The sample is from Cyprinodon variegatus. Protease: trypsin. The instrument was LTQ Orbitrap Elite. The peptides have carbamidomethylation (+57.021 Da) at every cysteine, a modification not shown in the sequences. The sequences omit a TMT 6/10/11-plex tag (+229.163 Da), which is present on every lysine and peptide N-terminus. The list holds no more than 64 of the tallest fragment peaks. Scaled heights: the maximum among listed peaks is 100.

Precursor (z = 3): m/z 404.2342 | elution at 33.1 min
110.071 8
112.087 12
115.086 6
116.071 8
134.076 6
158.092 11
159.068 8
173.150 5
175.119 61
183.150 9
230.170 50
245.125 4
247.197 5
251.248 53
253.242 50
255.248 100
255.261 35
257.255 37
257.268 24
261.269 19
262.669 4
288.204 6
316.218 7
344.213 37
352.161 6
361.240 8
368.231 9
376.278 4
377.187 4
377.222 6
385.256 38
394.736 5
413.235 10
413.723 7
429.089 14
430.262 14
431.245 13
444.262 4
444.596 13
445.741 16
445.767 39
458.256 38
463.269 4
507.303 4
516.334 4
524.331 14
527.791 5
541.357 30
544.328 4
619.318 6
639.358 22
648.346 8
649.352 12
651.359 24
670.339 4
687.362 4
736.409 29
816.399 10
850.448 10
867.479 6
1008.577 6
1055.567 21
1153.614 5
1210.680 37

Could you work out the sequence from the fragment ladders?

The neutral mass calculated from the precursor m/z 404.2342 and charge 3+ is 1209.681 Da.

y fragments, read from the C-terminus, starting with one water and one proton (19.018):
y1 175.119: +156.101 = R
y2 288.204: +113.085 = L/I
y3 385.256: +97.052 = P
y4 541.357: +156.101 = R
y 867.479: +326.122 = possibly Y + Y
Intact peptide (MH+) less the final y ion: 343.21 = N with the terminal +229.16

b series, reading in from the N-terminus, initial value a proton (1.007):
b1 344.213: +343.206 = N with the terminal +229.16
b2 458.256: +114.043 = N
b4 670.339: +212.083 = a gap, perhaps D + P

From these steps alone: NN{212.083}RPLR. L = Leu or Ile.

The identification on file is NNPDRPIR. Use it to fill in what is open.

- PD: calculated 212.080, observed 212.083
Peptide mass: 1209.678 Da (calculated).

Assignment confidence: 99%
Annotated peaks: imm. R-NH3 (112.09), y1-NH3 (158.09), y1 (175.12), whole tag (230.17), y4-NH3^2 (262.67), y2 (288.20), a1 (316.22), b1 (344.21), y3-NH3 (368.23), y6^2 (377.22), y3 (385.26), b5^2 (413.72), a2 (430.26), b2 (458.26), y4-NH3 (524.33), y4 (541.36), y5-NH3 (639.36), b4 (670.34), y6-NH3 (736.41), y7-NH3 (850.45), y7 (867.48), precursor (1210.68)